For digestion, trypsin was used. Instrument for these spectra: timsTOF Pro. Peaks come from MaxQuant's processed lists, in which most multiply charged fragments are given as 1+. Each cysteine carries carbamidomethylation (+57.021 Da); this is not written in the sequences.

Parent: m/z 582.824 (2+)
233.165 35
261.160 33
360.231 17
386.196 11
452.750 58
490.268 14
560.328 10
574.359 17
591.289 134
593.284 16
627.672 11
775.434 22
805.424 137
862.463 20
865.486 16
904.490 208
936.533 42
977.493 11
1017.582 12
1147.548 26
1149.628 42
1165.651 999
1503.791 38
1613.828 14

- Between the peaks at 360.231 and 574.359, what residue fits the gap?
  The interval measures 214.128 and matches lysine (K) with hydroxyisobutyrylation, residue mass 214.132.

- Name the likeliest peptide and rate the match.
  FIVK(hib)GMVER (0.90)

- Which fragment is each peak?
  233.165 a(2), 261.160 b(2), 360.231 b(3), 452.750 y(7) 2+, 574.359 b(4), 591.289 y(5), 805.424 y(6), 904.490 y(7), 1017.582 y(8)

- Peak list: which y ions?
  y5, y6, y7 and y8.

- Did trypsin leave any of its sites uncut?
  Zero.

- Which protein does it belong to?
  Sorting nexin-7 (Snx7, Q9CY18), residues 100 to 108.